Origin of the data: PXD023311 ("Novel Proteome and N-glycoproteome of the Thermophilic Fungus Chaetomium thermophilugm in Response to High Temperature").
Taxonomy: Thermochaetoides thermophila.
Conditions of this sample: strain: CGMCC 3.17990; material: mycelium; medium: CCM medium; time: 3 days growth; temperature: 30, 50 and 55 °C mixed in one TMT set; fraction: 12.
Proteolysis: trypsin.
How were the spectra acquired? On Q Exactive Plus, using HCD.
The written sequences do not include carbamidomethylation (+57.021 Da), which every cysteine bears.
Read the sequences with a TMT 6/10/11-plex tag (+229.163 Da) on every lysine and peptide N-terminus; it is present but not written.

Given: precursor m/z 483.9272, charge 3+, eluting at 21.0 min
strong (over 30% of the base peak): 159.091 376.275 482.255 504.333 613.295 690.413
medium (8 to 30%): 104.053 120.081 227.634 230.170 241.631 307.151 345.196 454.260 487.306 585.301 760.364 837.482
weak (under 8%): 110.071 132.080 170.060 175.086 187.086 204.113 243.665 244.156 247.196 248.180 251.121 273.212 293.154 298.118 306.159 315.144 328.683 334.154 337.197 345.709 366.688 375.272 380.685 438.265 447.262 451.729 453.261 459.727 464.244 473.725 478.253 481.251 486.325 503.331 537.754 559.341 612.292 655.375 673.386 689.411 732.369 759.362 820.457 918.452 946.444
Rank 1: DHMFWQK - 0.99
Modifications: only the fixed ones | Elemental formula: C62[13C]8H102N14[15N]2O15S | Mass error: -2.9 ppm | Share of listed intensity explained: 87% | Cleavages seen: 6 of 6 | Organism: Chaetomium thermophilum
Peaks accounted for:
y(1) +K	376.275
y(2) +Q	504.333
y(3) +W	690.413
y(3)++	345.709
y(4) +F	837.482
b(1) +D	345.196
b(2) +H	482.255
b(2)++	241.631
b(3) +M	613.295
b(3)++	307.151
b(4) +F	760.364
b(4)++	380.685
b(5) +W	946.444
b(5)++	473.725
b(6)++ +Q	537.754
y(2)-H2O	486.325
y(2)-NH3	487.306
y(2)-NH3++	244.156
y(3)-NH3	673.386
y(3)-NH3++	337.197
y(4)-NH3	820.457
b(2)-H2O	464.244
a(2)	454.260
a(3)	585.301
a(4)	732.369
a(5)	918.452
p-NH3+++	478.253
internal FW-CO	306.159
internal WQ	315.144
internal FW	334.154
imm M	104.053
imm H	110.071
imm F	120.081
imm W	159.091
intact tag	230.170